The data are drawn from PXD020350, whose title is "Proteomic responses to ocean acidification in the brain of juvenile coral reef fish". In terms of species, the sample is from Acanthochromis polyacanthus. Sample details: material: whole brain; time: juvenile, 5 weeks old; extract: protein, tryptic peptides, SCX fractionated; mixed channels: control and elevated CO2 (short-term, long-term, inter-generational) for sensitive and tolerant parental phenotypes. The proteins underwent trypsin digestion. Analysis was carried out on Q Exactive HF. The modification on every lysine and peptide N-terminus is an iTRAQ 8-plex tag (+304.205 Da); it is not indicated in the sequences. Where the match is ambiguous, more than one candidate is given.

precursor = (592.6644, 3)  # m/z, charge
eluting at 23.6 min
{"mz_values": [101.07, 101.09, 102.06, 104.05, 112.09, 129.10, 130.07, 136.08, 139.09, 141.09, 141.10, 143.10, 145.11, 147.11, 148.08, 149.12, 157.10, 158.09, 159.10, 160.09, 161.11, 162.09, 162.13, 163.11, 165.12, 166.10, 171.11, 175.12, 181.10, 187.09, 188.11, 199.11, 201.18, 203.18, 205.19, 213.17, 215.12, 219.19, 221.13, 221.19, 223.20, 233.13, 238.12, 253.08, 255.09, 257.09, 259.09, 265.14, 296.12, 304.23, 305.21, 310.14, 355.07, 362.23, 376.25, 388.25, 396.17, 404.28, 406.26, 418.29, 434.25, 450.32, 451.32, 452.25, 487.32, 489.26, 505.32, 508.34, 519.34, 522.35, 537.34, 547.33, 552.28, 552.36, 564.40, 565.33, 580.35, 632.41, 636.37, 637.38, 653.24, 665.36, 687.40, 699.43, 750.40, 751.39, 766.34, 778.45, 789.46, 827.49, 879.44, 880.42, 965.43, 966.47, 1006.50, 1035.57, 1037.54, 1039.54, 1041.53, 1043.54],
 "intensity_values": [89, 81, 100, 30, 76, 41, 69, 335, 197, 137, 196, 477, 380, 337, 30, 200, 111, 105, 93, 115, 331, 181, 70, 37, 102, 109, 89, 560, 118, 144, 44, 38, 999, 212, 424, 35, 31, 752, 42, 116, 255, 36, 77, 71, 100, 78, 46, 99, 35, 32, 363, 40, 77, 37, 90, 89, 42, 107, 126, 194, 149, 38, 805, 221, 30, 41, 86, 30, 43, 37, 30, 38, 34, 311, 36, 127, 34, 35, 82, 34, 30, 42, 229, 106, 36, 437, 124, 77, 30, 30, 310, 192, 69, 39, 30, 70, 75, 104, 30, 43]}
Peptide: M[+15.9949]LADPTGAFTK
Probability correct: 99%
Next best: none found
PTMs: oxidation on M1; Molecular formula: C65[13C]14H130N18[15N]2O23S; Calculated mass: 1774.9749 Da; Explained intensity: 20%; Bond coverage: 9 of 10; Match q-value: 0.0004; Taxon: Acanthochromis polyacanthus; Measured neutral mass: 1774.971 Da
Fragment annotation: {"451.32": "y1", "751.39": "b4", "305.21": "tag ion", "552.36": "y2", "687.40": "b4-64", "452.25": "b1", "565.33": "b2", "699.43": "y3", "636.37": "b3", "827.49": "y5", "1006.50": "b7", "537.34": "a2", "104.05": "immonium M"}